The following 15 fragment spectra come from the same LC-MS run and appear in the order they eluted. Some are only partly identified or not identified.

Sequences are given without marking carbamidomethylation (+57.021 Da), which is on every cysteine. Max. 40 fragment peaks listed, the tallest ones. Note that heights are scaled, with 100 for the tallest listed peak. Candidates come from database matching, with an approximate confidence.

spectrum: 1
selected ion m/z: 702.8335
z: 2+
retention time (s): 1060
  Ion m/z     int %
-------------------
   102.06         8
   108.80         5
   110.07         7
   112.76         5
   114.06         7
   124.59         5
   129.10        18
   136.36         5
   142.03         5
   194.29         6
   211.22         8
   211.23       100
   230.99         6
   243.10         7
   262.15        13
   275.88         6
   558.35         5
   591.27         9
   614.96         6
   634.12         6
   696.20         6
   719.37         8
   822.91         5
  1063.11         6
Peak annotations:
| m/z | ion |
|---|---|
| 262.15 | y2 +SR |
| 591.27 | y5 +AEE |
| 719.37 | y6 +K |
| 114.06 | b1 +(ac)-A |
| 243.10 | b2 +E |
| 102.06 | E immonium |
Candidate: (ac)-AEEGEKKAEESR (prob. 90%)
Elemental formula: C56H93N17O25
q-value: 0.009
Order not fixed by the main ion series: E3-K6, A8-E10, S11-R12

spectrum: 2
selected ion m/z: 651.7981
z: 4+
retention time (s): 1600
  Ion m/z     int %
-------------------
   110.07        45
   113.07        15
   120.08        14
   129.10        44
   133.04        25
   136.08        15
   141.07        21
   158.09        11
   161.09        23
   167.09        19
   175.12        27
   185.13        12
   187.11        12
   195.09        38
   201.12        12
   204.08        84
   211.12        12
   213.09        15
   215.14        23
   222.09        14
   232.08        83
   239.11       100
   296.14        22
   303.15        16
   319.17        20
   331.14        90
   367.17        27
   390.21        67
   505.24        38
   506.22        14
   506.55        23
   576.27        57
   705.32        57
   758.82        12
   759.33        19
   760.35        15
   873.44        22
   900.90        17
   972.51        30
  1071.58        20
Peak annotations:
| m/z | ion |
|---|---|
| 175.12 | y1 +R |
| 319.17 | y3 +SG |
| 390.21 | y4 +A |
| 505.24 | y5 +D |
| 576.27 | y6 +A |
| 705.32 | y7 +E |
| 239.11 | b2 +TH |
| 296.14 | b3 +G |
| 367.17 | b4 +A |
| 758.82 | b14++ |
| 506.22 | b14+++ |
| 900.90 | b17++ +LGN |
| 158.09 | y1-NH3 |
| 211.12 | a2 |
| 167.09 | internal HG-CO |
| 195.09 | internal HG |
| 213.09 | internal PD |
| 110.07 | H immonium |
| 506.55 | b14+++ isotope |
| 759.33 | b14++ isotope |
Candidate: THGAPDDEERHVGDLGNVEADASGR (prob. 90%)
Elemental formula: C104H162N36O43
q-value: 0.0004
Order not fixed by the main ion series: T1-H2, P5-D14, L15-N17, S23-G24

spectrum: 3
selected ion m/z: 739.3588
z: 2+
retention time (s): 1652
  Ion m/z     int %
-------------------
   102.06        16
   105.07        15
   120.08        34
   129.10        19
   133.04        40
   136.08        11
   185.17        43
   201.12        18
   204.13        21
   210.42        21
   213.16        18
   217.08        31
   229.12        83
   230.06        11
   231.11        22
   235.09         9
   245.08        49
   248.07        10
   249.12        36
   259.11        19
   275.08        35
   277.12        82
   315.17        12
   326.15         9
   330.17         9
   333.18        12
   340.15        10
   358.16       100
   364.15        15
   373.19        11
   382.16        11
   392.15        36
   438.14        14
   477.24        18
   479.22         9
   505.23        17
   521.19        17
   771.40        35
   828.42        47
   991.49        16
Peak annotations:
| m/z | ion |
|---|---|
| 204.13 | y2 +GK |
| 333.18 | y3 +E |
| 771.40 | y8 |
| 828.42 | y9 +G |
| 991.49 | y10 +Y |
| 213.16 | b2 +LV |
| 373.19 | b3 +C |
| 129.10 | y1-H2O |
| 315.17 | y3-H2O |
| 185.17 | a2 |
| 326.15 | internal PGGN |
| 438.14 | internal CNY |
| 102.06 | E immonium |
| 133.04 | C(cam) immonium |
| 136.08 | Y immonium |
Candidate: LVCNYGPGGNIEGK (prob. 99%)
Elemental formula: C63H100N18O21S
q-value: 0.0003
Order not fixed by the main ion series: L1-V2, P7-I11, G13-K14

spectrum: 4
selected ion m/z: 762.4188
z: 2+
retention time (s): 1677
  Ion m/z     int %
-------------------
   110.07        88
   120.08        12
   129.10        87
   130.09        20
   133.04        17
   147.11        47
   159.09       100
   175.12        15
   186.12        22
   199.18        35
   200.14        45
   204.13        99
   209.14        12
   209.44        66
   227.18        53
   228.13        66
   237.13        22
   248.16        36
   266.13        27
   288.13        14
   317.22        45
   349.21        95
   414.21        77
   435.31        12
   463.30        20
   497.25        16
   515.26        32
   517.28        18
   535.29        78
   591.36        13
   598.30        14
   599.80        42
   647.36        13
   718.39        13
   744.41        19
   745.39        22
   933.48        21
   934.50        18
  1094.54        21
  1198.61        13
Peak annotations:
| m/z | ion |
|---|---|
| 147.11 | y1 +K |
| 204.13 | y2 +G |
| 317.22 | y3 +I |
| 647.36 | y6 +GCI |
| 718.39 | y7 +A |
| 933.48 | y9 +SQ |
| 1198.61 | y11 +HQ |
| 599.80 | y11++ |
| 227.18 | b2 +LL |
| 463.30 | b4 +VH |
| 591.36 | b5 +Q |
| 1094.54 | b10 |
| 129.10 | y1-H2O |
| 130.09 | y1-NH3 |
| 186.12 | y2-H2O |
| 199.18 | a2 |
| 435.31 | a4 |
| 110.07 | H immonium |
| 133.04 | C(cam) immonium |
Candidate: LLVHQSQAGCIIGK (prob. 99%)
Elemental formula: C66H114N20O19S
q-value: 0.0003
Order not fixed by the main ion series: S6-Q7, G9-C10

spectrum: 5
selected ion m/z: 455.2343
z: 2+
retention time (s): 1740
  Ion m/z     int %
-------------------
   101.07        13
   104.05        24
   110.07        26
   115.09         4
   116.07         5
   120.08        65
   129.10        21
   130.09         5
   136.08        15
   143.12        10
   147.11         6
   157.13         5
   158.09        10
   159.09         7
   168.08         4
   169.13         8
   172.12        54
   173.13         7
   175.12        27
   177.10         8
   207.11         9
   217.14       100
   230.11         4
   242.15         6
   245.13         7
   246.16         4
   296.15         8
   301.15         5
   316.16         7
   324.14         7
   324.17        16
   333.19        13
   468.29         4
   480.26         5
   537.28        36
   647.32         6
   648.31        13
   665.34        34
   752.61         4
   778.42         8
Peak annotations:
| m/z | ion |
|---|---|
| 175.12 | y1 +R |
| 333.19 | y3 +GT |
| 480.26 | y4 +F |
| 537.28 | y5 +G |
| 665.34 | y6 +Q |
| 778.42 | y7 +L |
| 245.13 | b2 +ML |
| 158.09 | y1-NH3 |
| 316.16 | y3-NH3 |
| 647.32 | y6-H2O |
| 648.31 | y6-NH3 |
| 324.17 | y6-H2O++ |
| 217.14 | a2 |
| 242.15 | internal LQ |
| 101.07 | Q immonium |
| 104.05 | M immonium |
| 120.08 | F immonium |
Candidate: MLQGFGTR (prob. 99%)
Elemental formula: C39H64N12O11S
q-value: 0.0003
Order not fixed by the main ion series: G6-T7

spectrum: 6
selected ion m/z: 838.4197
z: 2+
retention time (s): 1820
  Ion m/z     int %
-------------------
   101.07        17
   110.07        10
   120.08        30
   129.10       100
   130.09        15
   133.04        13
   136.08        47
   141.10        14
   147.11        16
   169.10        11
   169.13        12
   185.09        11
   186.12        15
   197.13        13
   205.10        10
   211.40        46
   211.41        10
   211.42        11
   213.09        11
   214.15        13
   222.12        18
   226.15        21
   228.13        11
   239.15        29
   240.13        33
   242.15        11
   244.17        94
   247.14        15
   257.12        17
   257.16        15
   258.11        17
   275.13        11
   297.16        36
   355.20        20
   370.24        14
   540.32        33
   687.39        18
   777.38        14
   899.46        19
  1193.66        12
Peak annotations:
| m/z | ion |
|---|---|
| 147.11 | y1 +K |
| 244.17 | y2 +P |
| 540.32 | y5 +PAQ |
| 687.39 | y6 +F |
| 899.46 | y8 +PD |
| 257.16 | b2 +KQ |
| 370.24 | b3 +L |
| 777.38 | b6 +YED |
| 129.10 | y1-H2O |
| 130.09 | y1-NH3 |
| 226.15 | y2-H2O |
| 355.20 | y3-NH3 |
| 239.15 | b2-H2O |
| 240.13 | b2-NH3 |
| 141.10 | internal PA-CO |
| 169.10 | internal PA |
| 185.09 | internal DP-CO |
| 213.09 | internal DP |
| 214.15 | internal QL-CO |
| 242.15 | internal QL |
| 297.16 | internal PAQ |
| 101.07 | Q immonium |
| 120.08 | F immonium |
| 136.08 | Y immonium |
Candidate: KQLYEDPDFPAQPK (prob. 99%)
Elemental formula: C77H114N18O24
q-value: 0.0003
Order not fixed by the main ion series: K1-Q2, Y4-D6, P7-D8, P10-Q12

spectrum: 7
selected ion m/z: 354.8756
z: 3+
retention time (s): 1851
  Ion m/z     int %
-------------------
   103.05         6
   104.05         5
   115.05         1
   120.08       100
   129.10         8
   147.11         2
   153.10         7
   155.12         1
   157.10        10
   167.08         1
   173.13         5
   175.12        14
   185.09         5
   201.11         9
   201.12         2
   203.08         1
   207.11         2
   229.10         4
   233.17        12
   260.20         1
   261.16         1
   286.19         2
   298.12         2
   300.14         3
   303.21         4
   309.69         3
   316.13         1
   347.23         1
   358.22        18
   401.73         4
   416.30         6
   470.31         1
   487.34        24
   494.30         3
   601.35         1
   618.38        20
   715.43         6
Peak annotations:
| m/z | ion |
|---|---|
| 175.12 | y1 +R |
| 303.21 | y2 +K |
| 416.30 | y3 +I |
| 487.34 | y4 +A |
| 618.38 | y5 +M |
| 309.69 | y5++ |
| 715.43 | y6 +P |
| 358.22 | y6++ |
| 401.73 | y7++ +S |
| 261.16 | b2 +FL |
| 286.19 | y2-NH3 |
| 470.31 | y4-NH3 |
| 601.35 | y5-NH3 |
| 233.17 | a2 |
| 157.10 | internal SP-CO |
| 167.08 | internal SP-H2O |
| 173.13 | internal LS-CO |
| 185.09 | internal SP |
| 201.11 | internal PM-CO |
| 201.12 | internal LS |
| 203.08 | internal MA |
| 229.10 | internal PM |
| 298.12 | internal SPM-H2O |
| 300.14 | internal PMA |
| 316.13 | internal SPM |
| 104.05 | M immonium |
| 120.08 | F immonium |
Candidate: FLSPMAIKR (prob. 99%)
Elemental formula: C49H83N13O11S
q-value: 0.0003
Order not fixed by the main ion series: F1-L2

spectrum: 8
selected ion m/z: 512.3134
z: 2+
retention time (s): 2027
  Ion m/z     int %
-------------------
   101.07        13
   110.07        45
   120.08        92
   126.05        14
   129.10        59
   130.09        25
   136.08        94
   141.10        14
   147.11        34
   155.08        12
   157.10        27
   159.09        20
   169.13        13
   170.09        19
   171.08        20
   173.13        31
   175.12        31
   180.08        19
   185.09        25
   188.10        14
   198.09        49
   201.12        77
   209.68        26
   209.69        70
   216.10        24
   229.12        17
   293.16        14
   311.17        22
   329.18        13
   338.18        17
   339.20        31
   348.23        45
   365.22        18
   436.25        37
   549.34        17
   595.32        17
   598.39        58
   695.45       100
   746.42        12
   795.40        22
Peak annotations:
| m/z | ion |
|---|---|
| 147.11 | y1 +K |
| 598.39 | y6 |
| 695.45 | y7 +P |
| 348.23 | y7++ |
| 216.10 | b2 +QS |
| 329.18 | b3 +L |
| 129.10 | y1-H2O |
| 130.09 | y1-NH3 |
| 198.09 | b2-H2O |
| 311.17 | b3-H2O |
| 746.42 | b8-H2O |
| 101.07 | a1 |
| 188.10 | a2 |
| 339.20 | internal PGLA |
| 365.22 | internal LPPG |
| 436.25 | internal PPGLA |
| 549.34 | internal PPGLAI |
Candidate: QSLPPGLAIK (prob. 90%)
Elemental formula: C47H82N12O13
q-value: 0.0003
Order not fixed by the main ion series: Q1-S2, P5-I9

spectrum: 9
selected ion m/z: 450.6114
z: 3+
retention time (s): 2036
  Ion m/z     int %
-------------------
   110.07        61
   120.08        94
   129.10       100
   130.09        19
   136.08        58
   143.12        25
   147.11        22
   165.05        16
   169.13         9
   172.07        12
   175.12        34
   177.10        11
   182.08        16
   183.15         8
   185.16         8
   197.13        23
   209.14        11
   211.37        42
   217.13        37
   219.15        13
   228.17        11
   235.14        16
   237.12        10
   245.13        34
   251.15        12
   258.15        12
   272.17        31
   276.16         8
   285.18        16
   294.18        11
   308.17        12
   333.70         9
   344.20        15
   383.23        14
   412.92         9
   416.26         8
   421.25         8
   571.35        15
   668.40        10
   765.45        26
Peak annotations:
| m/z | ion |
|---|---|
| 147.11 | y1 +K |
| 276.16 | y2 +E |
| 571.35 | y5 +PVV |
| 668.40 | y6 +P |
| 765.45 | y7 +P |
| 383.23 | y7++ |
| 412.92 | y11+++ |
| 129.10 | y1-H2O |
| 130.09 | y1-NH3 |
| 258.15 | y2-H2O |
| 183.15 | a2 |
| 294.18 | internal PPV |
| 344.20 | internal PFV |
| 120.08 | F immonium |
Candidate: IPFVKPPPVVEK (prob. 90%)
Elemental formula: C67H108N14O15
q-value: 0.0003
Order not fixed by the main ion series: P2-K5, P8-V10

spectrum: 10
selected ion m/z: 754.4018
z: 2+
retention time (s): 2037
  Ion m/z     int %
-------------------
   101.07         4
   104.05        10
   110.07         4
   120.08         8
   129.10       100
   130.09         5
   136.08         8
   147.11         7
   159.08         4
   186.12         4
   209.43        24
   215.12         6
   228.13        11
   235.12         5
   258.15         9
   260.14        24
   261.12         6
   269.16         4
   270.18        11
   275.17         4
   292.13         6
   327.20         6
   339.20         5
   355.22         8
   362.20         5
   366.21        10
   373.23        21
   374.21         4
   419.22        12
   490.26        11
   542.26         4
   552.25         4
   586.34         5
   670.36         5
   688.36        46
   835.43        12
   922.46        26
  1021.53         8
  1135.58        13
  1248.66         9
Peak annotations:
| m/z | ion |
|---|---|
| 147.11 | y1 +K |
| 275.17 | y2 +Q |
| 362.20 | y3 +S |
| 419.22 | y4 +G |
| 490.26 | y5 +A |
| 688.36 | y7 +PT |
| 835.43 | y8 +F |
| 922.46 | y9 +S |
| 1021.53 | y10 +V |
| 1135.58 | y11 +N |
| 1248.66 | y12 +I |
| 260.14 | b2 +MK |
| 373.23 | b3 +I |
| 586.34 | b5 +NV |
| 129.10 | y1-H2O |
| 130.09 | y1-NH3 |
| 258.15 | y2-NH3 |
| 670.36 | y7-H2O |
| 355.22 | b3-H2O |
| 228.13 | internal IN |
| 327.20 | internal INV |
| 542.26 | internal PTAGSQ |
| 101.07 | Q immonium |
| 104.05 | M immonium |
| 120.08 | F immonium |
Candidate: MKINVSFPTAGSQK (prob. 99%)
Elemental formula: C66H110N18O20S
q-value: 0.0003
Order not fixed by the main ion series: M1-K2, P8-T9

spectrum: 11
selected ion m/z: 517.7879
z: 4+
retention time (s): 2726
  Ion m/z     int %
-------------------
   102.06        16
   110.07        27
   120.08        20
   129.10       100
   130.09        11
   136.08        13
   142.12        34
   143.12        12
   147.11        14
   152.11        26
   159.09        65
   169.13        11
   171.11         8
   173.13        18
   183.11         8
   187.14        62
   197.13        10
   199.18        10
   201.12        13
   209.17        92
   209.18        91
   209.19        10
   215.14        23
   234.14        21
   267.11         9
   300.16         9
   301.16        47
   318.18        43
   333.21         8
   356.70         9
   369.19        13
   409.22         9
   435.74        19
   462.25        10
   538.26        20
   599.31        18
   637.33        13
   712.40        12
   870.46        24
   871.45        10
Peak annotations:
| m/z | ion |
|---|---|
| 147.11 | y1 +K |
| 234.14 | y2 +S |
| 333.21 | y3 +V |
| 462.25 | y4 +E |
| 599.31 | y5 +H |
| 300.16 | y5++ |
| 712.40 | y6 +L |
| 356.70 | y6++ |
| 870.46 | y8 +SA |
| 435.74 | y8++ |
| 215.14 | b2 +LT |
| 129.10 | y1-H2O |
| 130.09 | y1-NH3 |
| 197.13 | b2-H2O |
| 187.14 | a2 |
| 409.22 | internal SALH |
| 102.06 | E immonium |
| 110.07 | H immonium |
Candidate: LTLKNEESGLISALHEVSK (prob. 90%)
Elemental formula: C90H154N24O31
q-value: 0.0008
Order not fixed by the main ion series: L1-T2, L3-I11, S12-A13

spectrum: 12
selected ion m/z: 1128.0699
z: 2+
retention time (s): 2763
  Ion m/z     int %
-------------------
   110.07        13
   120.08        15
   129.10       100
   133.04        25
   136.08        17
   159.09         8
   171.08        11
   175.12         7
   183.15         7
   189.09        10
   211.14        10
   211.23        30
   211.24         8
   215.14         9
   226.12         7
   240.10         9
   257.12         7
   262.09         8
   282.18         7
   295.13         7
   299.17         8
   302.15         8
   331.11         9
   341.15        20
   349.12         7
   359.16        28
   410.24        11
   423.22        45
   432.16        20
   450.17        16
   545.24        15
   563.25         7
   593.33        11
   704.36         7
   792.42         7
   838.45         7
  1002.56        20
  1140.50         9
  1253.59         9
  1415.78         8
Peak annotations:
| m/z | ion |
|---|---|
| 295.13 | y2 +FE |
| 423.22 | y3 +K |
| 593.33 | y5 +GI |
| 792.42 | y7 +AQ |
| 1002.56 | y9 +PL |
| 1415.78 | y13 |
| 189.09 | b2 +ST |
| 349.12 | b3 +C |
| 450.17 | b4 +T |
| 563.25 | b5 +I |
| 1140.50 | b10 |
| 1253.59 | b11 +L |
| 704.36 | y6-NH3 |
| 171.08 | b2-H2O |
| 331.11 | b3-H2O |
| 432.16 | b4-H2O |
| 545.24 | b5-H2O |
| 183.15 | internal LP-CO |
| 211.14 | internal LP |
| 215.14 | internal TI |
| 257.12 | internal AQG |
| 262.09 | internal TC |
| 282.18 | internal PLA |
| 299.17 | internal QGI |
| 410.24 | internal PLAQ |
| 120.08 | F immonium |
| 133.04 | C(cam) immonium |
| 136.08 | Y immonium |
Candidate: STCTINYGKDLPLAQGIKFE (prob. 99%)
Elemental formula: C100H159N25O32S
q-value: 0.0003
Order not fixed by the main ion series: S1-T2, N6-Y7, G8-D10, P12-L13, A14-Q15, G16-I17, F19-E20

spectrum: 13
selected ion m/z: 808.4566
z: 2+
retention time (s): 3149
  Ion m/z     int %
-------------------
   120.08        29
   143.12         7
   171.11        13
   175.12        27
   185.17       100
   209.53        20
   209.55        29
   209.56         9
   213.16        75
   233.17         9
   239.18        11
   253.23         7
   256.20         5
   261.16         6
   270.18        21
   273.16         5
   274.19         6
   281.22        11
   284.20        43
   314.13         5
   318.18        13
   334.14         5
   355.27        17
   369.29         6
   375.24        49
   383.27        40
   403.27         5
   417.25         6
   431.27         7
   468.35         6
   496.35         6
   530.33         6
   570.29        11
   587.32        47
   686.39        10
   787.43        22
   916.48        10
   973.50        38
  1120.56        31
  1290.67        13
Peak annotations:
| m/z | ion |
|---|---|
| 175.12 | y1 +R |
| 274.19 | y2 +V |
| 375.24 | y3 +T |
| 587.32 | y5 +PD |
| 686.39 | y6 +V |
| 787.43 | y7 +T |
| 916.48 | y8 +E |
| 973.50 | y9 +G |
| 1120.56 | y10 +F |
| 1290.67 | y12 +GL |
| 213.16 | b2 +IV |
| 383.27 | b4 +IG |
| 496.35 | b5 +L |
| 570.29 | y5-NH3 |
| 185.17 | a2 |
| 355.27 | a4 |
| 468.35 | a5 |
| 143.12 | internal IG-CO |
| 171.11 | internal IG |
| 233.17 | internal LF-CO |
| 261.16 | internal LF |
| 270.18 | internal VIG |
| 284.20 | internal IGL |
| 314.13 | internal PDT |
| 318.18 | internal GLF |
| 334.14 | internal FGE |
| 431.27 | internal IGLF |
| 120.08 | F immonium |
Candidate: IVIGLFGETVPDTVR (prob. 99%)
Elemental formula: C74H122N18O22
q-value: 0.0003
Order not fixed by the main ion series: I1-V2, P11-D12

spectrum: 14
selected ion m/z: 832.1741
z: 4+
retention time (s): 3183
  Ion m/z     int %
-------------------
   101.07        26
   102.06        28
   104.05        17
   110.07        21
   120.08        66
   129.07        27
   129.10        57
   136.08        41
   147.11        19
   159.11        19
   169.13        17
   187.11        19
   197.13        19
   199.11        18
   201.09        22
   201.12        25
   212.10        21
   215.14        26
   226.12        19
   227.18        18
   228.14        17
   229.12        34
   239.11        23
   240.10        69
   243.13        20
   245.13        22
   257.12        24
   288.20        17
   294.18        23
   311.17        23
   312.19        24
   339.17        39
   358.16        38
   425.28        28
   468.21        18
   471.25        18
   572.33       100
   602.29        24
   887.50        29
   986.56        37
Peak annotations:
| m/z | ion |
|---|---|
| 147.11 | y1 +K |
| 887.50 | y7 |
| 986.56 | y8 +V |
| 257.12 | b2 +QQ |
| 129.10 | y1-H2O |
| 239.11 | b2-H2O |
| 240.10 | b2-NH3 |
| 339.17 | b3-NH3 |
| 468.21 | b4-NH3 |
| 101.07 | a1 |
| 358.16 | internal LED |
| 102.06 | E immonium |
Candidate: QQVEAELEDVADKLEEQGGATVVQQELNKK (prob. 60%); or something else (prob. 40%)

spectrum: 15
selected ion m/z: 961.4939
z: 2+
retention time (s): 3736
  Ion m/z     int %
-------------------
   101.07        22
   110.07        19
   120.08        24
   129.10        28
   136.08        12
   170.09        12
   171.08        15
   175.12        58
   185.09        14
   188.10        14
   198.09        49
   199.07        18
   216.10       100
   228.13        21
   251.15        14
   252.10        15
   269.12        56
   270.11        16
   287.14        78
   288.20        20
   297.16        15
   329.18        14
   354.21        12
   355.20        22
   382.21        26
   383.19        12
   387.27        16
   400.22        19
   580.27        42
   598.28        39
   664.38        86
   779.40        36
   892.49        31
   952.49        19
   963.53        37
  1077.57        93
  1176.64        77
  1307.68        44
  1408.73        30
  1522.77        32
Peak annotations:
| m/z | ion |
|---|---|
| 175.12 | y1 +R |
| 288.20 | y2 +I |
| 387.27 | y3 +V |
| 664.38 | y5 +NY |
| 779.40 | y6 +D |
| 892.49 | y7 +L |
| 963.53 | y8 +A |
| 1077.57 | y9 +N |
| 1176.64 | y10 +V |
| 1307.68 | y11 +M |
| 1408.73 | y12 +T |
| 1522.77 | y13 +N |
| 216.10 | b2 +QS |
| 287.14 | b3 +A |
| 400.22 | b4 +L |
| 198.09 | b2-H2O |
| 199.07 | b2-NH3 |
| 269.12 | b3-H2O |
| 270.11 | b3-NH3 |
| 382.21 | b4-H2O |
| 383.19 | b4-NH3 |
| 598.28 | b6-NH3 |
| 101.07 | a1 |
| 188.10 | a2 |
| 952.49 | p-H2O++ |
| 228.13 | internal LN |
| 329.18 | internal LNT |
| 136.08 | Y immonium |
Candidate: QSALNTMVNALDNYVIR (prob. 99%)
Elemental formula: C82H136N24O27S
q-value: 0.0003
Order not fixed by the main ion series: Q1-S2, N13-Y14

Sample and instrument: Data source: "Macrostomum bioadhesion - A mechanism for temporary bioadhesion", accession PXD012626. The sample was prepared from Macrostomum lignano. The sample: strain: DV1. The peptides come from proteins digested with trypsin. The fragmentation method was HCD, and the measurements were made on Q Exactive.